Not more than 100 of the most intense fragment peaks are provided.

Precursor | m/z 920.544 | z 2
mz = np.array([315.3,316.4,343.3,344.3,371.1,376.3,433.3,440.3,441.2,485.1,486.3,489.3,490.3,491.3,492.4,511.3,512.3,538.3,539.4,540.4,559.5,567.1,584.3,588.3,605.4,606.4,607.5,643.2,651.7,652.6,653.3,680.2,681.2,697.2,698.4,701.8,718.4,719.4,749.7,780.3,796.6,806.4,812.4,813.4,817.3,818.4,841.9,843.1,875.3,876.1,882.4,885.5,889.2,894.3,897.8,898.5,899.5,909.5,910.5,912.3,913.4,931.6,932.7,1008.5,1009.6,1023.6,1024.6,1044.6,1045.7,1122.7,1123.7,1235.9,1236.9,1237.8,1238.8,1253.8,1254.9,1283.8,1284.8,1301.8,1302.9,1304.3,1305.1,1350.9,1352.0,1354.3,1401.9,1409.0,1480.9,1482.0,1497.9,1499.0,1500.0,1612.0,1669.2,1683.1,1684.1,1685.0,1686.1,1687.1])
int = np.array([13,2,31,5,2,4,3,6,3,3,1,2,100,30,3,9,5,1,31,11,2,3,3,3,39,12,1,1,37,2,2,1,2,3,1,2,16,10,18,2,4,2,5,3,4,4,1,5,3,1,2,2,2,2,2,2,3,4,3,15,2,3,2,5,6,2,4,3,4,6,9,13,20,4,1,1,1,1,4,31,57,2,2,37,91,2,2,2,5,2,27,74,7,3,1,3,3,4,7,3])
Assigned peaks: 376.3 = y1 +K[TMT6plex]; 433.3 = y2 +G; 490.3 = y3 +G; 605.4 = y4 +N[Deamidated]; 718.4 = y5 +L; 931.6 = y7 +NV; 1044.6 = y8 +L; 1301.8 = y10 +PC[Carbamidomethyl]; 651.7 = y10^2; 1497.9 = y12 +PV; 749.7 = y12^2; 343.3 = b1 +[TMT6plex]-L; 440.3 = b2 +P; 539.4 = b3 +V; 796.6 = b5 +PC[Carbamidomethyl]; 909.5 = b6 +L; 1023.6 = b7 +N; 1122.7 = b8 +V; 1235.9 = b9 +L; 1350.9 = b10 +N[Deamidated]; 588.3 = y4-NH3; 1284.8 = y10-NH3; 1480.9 = y12-NH3; 315.3 = a1; 511.3 = a3; 491.3 = y3 isotope; 540.4 = b3 isotope; 606.4 = y4 isotope; 932.7 = y7 isotope; 1482.0 = y12-NH3 isotope
Call: [TMT6plex]-LPVPC[Carbamidomethyl]LNVLN[Deamidated]GGK[TMT6plex]
Conf.: almost certain
Lower-ranked matches: n/a
Formula: C77[13C]8H144N18[15N]2O22S
Monoisotopic mass: 1839.0694 Da
Explained intensity: 53%
Bond coverage: 11 of 12
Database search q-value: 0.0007
Protein match: phosphopyruvate hydratase (PAPYR_1396, A0SNX4)
Protein positions: 144-156
Organism: Paratrimastix pyriformis

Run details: Sample species: Paratrimastix pyriformis. Proteins were subjected to digestion with trypsin. Instrument used: Orbitrap Fusion. Fragmentation used: CID. The fragment scans are low resolution (about ±0.5 m/z).